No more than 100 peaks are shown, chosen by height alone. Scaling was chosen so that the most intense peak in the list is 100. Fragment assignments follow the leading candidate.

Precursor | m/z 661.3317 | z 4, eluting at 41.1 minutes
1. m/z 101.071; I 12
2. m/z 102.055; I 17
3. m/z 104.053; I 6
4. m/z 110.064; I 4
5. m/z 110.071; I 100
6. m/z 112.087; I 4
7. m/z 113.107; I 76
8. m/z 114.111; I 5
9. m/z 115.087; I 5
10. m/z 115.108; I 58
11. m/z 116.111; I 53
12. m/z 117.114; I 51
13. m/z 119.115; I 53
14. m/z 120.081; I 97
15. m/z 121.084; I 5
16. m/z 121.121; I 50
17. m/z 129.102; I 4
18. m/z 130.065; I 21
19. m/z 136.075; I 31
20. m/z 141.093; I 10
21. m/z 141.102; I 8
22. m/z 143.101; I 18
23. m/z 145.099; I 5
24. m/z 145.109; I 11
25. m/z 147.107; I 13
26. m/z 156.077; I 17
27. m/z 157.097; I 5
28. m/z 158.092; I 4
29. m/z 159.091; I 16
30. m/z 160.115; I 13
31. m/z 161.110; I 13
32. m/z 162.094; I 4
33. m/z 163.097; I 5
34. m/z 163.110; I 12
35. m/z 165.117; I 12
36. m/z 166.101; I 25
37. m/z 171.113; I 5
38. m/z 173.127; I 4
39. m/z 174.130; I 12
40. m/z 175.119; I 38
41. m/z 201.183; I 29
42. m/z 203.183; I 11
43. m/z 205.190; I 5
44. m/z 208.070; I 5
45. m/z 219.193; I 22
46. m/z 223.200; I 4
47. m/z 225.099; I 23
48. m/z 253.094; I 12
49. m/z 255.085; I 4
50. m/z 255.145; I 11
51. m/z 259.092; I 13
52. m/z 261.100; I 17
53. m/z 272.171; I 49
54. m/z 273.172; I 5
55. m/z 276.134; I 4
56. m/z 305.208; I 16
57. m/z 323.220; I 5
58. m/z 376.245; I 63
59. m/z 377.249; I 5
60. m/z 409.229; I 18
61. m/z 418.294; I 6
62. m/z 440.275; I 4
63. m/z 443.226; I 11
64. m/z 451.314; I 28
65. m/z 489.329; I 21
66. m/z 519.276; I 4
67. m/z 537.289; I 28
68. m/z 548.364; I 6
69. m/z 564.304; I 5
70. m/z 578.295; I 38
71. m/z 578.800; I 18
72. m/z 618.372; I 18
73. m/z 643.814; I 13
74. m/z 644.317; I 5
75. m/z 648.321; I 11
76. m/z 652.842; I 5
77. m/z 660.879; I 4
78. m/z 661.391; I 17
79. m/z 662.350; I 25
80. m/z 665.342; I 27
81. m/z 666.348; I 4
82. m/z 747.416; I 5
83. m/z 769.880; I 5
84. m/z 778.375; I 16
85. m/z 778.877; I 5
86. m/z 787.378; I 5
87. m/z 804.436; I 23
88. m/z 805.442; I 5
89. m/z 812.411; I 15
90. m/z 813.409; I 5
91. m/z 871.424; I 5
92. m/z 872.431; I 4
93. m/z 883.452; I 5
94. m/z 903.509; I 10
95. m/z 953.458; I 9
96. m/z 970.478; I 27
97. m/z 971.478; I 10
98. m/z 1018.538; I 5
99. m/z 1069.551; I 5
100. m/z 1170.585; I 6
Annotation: {"101.071": "imm(Q)", "102.055": "imm(E)", "104.053": "imm(M)", "110.071": "imm(H)", "112.087": "imm(R-17)", "113.107": "reporter ion", "114.111": "reporter ion", "115.108": "reporter ion", "116.111": "reporter ion", "117.114": "reporter ion", "119.115": "reporter ion", "121.121": "reporter ion", "129.102": "internal GV-28", "157.097": "internal GV", "158.092": "y1-17", "159.091": "imm(W)", "175.119": "y1", "225.099": "internal N(deam)H-28", "253.094": "internal N(deam)H", "255.145": "y2-17", "259.092": "internal EE", "272.171": "y2", "273.172": "y2 M+1", "276.134": "internal FQ", "305.208": "intact tag", "376.245": "b1", "377.249": "b1 M+1", "409.229": "y3", "489.329": "b2", "519.276": "y4-18", "537.289": "y4", "578.295": "b8(2+)", "578.800": "b8(2+) M+1", "618.372": "b3", "643.814": "b9(2+)", "644.317": "b9(2+) M+1", "648.321": "y5-17", "665.342": "y5", "666.348": "y5 M+1", "747.416": "b4", "778.375": "b11-18(2+)", "778.877": "b11-18(2+) M+1", "787.378": "b11(2+)", "804.436": "b5", "805.442": "b5 M+1", "812.411": "y6", "813.409": "y6 M+1", "871.424": "b13-18(2+)", "883.452": "y7", "903.509": "b6", "953.458": "y8-17", "970.478": "y8", "971.478": "y8 M+1", "1018.538": "b7", "1069.551": "y9", "1170.585": "y10"}
First choice: (itraq8)-AIEEGVN(deam)HMWTVSAFQQHPR, probability 98%
Modifications: an iTRAQ 8-plex tag on the N-terminus and deamidation on N7 | Chemical formula: C110[13C]7H176N33[15N]O34S | Precursor error: -1.4 ppm | Intensity explained: 66% | Cleavages seen: 19 of 19 | Residues the ladder does not order: none

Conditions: The enzyme used for digestion was trypsin. The peptides were measured on Q Exactive.